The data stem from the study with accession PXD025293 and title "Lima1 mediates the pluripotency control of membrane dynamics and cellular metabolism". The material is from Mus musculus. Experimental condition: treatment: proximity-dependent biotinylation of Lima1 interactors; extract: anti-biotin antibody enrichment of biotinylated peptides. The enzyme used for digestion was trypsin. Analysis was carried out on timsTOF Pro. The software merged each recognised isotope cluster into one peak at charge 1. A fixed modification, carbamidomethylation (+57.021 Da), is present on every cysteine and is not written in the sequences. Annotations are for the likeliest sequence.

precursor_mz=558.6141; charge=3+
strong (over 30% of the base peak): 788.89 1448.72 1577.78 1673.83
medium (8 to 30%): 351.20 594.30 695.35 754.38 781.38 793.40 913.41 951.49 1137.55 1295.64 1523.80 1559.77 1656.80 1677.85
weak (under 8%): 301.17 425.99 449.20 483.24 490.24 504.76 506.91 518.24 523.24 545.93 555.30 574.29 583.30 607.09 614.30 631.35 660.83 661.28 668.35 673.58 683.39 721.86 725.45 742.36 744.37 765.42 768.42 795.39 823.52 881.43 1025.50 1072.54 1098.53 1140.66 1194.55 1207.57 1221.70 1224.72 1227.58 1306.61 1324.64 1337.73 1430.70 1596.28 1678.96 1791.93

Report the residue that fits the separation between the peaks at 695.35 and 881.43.
The match is tryptophan (W): gap 186.08, residue mass 186.08.

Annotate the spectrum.
- y3, 351.20
- y5, 594.30
- y6, 695.35
- y7, 881.43
- y10 2+, 660.83
- y11, 1448.72
- y12 2+, 788.89
- b6, 793.40
- b7 2+, 490.24
- b9, 1137.55
- y11-H2O, 1430.70
- y12-NH3, 1559.77
- b10-NH3, 1306.61
- a6, 765.42
- p, 1673.83

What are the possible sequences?
PQQRPWWTGWFGK (0.99)

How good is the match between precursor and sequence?
Using the theoretical m/z of 558.6160, one obtains an error of -3.5 ppm.

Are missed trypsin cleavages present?
Missed cleavages: none.

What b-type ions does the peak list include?
b6, b7 and b9.